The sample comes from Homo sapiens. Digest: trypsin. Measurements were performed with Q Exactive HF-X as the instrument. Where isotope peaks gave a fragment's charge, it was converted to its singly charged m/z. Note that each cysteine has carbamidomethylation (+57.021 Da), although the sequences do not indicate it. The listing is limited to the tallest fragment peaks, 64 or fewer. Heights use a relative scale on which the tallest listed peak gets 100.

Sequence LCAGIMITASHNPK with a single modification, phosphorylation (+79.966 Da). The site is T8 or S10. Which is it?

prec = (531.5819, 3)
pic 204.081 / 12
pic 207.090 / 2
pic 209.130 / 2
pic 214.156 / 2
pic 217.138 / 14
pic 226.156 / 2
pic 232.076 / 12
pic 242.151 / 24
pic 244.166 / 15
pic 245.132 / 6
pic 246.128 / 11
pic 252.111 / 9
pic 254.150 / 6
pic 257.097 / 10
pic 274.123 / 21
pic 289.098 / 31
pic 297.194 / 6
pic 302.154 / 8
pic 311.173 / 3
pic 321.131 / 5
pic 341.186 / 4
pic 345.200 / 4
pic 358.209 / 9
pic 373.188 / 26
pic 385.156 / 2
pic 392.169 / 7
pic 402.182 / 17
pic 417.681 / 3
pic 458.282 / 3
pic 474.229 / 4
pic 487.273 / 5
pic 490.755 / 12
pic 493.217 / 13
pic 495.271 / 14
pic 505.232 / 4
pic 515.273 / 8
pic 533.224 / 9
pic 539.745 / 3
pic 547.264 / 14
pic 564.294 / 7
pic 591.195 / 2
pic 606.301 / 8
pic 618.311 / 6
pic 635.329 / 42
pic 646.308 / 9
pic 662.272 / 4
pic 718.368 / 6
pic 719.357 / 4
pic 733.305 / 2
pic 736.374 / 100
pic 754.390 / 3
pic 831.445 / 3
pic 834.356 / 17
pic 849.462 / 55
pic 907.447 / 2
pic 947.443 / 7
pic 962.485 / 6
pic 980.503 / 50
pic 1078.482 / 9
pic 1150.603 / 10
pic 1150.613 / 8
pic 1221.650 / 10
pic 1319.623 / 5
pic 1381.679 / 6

Ion(s) y5 at 662.272 and y6 at 733.305: match for S10, no match for T8. S10 bears the modification, and the peptide is LCAGIMITAS(ph)HNPK.

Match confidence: 0.99
Assigned peaks: 244.166 y2 +PK | 358.209 y3 +N | 495.271 y4 +H | 662.272 y5 +S(ph) | 733.305 y6 +A | 834.356 y7 +T | 417.681 y7^2 | 947.443 y8 +I | 474.229 y8^2 | 1078.482 y9 +M | 539.745 y9^2 | 1319.623 y12 +AGI | 274.123 b2 +LC | 402.182 b4 +AG | 515.273 b5 +I | 646.308 b6 +M | 226.156 y2-H2O | 341.186 y3-NH3 | 564.294 y5-H3PO4 | 635.329 y6-H3PO4 | 736.374 y7-H3PO4 | 849.462 y8-H3PO4 | 980.503 y9-H3PO4 | 490.755 y9-H3PO4^2 | 1150.603 y11-H3PO4 | 1221.650 y12-H3PO4 | 1381.679 y13-H3PO4 | 246.128 a2 | 487.273 a5 | 618.311 a6 | 204.081 CA-CO internal | 217.138 IM-CO internal | 232.076 CA internal | 242.151 AGI internal | 245.132 IM internal | 252.111 HN internal | 289.098 CAG internal | 302.154 GIM internal